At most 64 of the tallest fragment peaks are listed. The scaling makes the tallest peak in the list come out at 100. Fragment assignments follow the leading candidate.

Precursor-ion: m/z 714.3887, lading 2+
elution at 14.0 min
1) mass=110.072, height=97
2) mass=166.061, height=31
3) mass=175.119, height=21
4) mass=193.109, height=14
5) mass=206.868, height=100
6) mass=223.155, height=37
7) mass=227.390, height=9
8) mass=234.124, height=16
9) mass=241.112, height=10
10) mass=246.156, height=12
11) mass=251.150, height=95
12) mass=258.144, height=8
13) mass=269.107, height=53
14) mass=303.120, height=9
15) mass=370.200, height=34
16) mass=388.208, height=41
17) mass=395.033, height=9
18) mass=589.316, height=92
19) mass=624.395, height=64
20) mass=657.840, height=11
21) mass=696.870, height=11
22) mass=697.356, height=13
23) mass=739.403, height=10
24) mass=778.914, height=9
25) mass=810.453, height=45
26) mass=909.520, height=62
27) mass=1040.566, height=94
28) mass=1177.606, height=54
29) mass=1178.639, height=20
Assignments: 175.119 y1; 246.156 y2; 624.395 y5; 810.453 y7; 909.520 y8; 1040.566 y9; 1177.606 y10; 589.316 y10^2; 657.840 y11^2; 251.150 b2; 388.208 b3; 370.200 b3-H2O; 223.155 a2; 241.112 int(HM-CO); 269.107 int(HM); 110.072 Imm-H
Sequences that fit: {"LHHMVADKIHAR": "99%"}
Elemental formula: C62H102N22O15S; Protein: DNA-directed RNA polymerase subunit beta (PF1564, Q8U0M3); Location: 991-1002; Organism: Pyrococcus furiosus; Neutral mass: 1426.763 Da

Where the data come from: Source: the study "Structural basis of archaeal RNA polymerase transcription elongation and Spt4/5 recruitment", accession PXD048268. The sample under study is from Pyrococcus furiosus. Conditions of this sample: material: His-tag affinity eluate from cell lysate; genotype: His-tagged rpoD (RNA polymerase subunit D); treatment: pulldown bait: His-tagged RNA polymerase; time: 12 hours growth; medium: half-strength SME with yeast extract, peptone, pyruvate; setting: 95 °C, anaerobic. Peptides were generated by digestion with trypsin. Which instrument? Q Exactive HF.